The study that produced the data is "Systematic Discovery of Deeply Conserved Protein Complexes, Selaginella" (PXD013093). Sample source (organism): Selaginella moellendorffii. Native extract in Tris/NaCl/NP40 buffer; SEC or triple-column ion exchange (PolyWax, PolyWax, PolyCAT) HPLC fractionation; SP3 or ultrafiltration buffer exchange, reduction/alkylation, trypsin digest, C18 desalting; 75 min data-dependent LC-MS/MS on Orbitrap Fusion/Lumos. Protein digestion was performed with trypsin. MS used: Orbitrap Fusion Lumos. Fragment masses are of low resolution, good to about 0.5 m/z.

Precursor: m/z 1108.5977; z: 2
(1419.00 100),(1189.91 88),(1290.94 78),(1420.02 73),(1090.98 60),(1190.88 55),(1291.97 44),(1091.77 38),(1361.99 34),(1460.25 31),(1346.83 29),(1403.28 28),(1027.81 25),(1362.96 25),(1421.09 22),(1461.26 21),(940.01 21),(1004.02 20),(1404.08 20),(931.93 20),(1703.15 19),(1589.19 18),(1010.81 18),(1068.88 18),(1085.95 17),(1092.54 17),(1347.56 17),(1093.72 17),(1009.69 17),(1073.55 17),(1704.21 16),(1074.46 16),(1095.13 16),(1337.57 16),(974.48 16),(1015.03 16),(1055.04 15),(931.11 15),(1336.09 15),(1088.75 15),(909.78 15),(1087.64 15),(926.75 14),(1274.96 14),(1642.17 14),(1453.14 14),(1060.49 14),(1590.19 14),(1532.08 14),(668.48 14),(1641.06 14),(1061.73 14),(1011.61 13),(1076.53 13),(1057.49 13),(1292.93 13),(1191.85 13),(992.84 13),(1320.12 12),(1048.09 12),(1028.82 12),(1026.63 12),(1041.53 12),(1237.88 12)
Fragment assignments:
mz,ion
1189.91,y11
1290.94,y12 +T
1361.99,y13 +A
1419.00,y14 +G
1532.08,y15 +L
1589.19,y16 +G
1703.15,y17 +N
926.75,b10
1027.81,b11 +T
1237.88,b13 +PL
668.48,b7-NH3
909.78,b10-NH3
1009.69,b11-H2O
1010.81,b11-NH3
1028.82,b11 iso1
1190.88,y11 iso1
1291.97,y12 iso1
1362.96,y13 iso1
1420.02,y14 iso1
1590.19,y16 iso1
1704.21,y17 iso1
Peptide candidates:
* VALMVNGLGATPLM(+15.99)ELMIAAGK, toss-up, 50%
* VALMVNGLGATPLMELM(+15.99)IAAGK, toss-up, 40%
Positional isomers that this scan does not fully resolve.